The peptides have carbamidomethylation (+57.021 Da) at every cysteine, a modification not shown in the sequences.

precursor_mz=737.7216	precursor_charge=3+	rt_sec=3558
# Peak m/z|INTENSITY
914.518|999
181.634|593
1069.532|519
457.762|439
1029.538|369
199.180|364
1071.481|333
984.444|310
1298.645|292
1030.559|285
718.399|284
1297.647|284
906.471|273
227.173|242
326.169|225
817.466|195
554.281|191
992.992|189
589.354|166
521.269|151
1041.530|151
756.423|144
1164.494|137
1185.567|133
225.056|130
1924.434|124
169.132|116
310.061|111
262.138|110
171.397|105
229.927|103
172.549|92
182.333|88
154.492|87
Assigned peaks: y(2) +DK at 262.14, y(5) +LTL at 589.35, y(6) +E at 718.40, y(7) +V at 817.47, y(8) +P at 914.52, y(8) 2+ at 457.76, y(9) +D at 1029.54, y(18) 2+ at 992.99, b(2) +IL at 227.17, b(9) at 906.47, b(10) +Y at 1069.53, b(12) +LD at 1297.65, a(2) at 199.18, a(10) at 1041.53, LDP internal at 326.17, b(12) M+1 at 1298.65
Peptide call: ILAVGHN[Deamidated]EAYLDPVELTLDK
Assignment confidence: 80%
Runners-up: nothing close
Precursor neutral mass: 2210.143 Da

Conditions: Sample origin: Saccharomyces cerevisiae. Conditions of this sample: strain: BY4741; material: isolated vacuoles; genotype: vps35 deletion; time: stationary phase. Proteins were subjected to digestion with trypsin. MS instrument: Orbitrap Eclipse | fragmentation: HCD.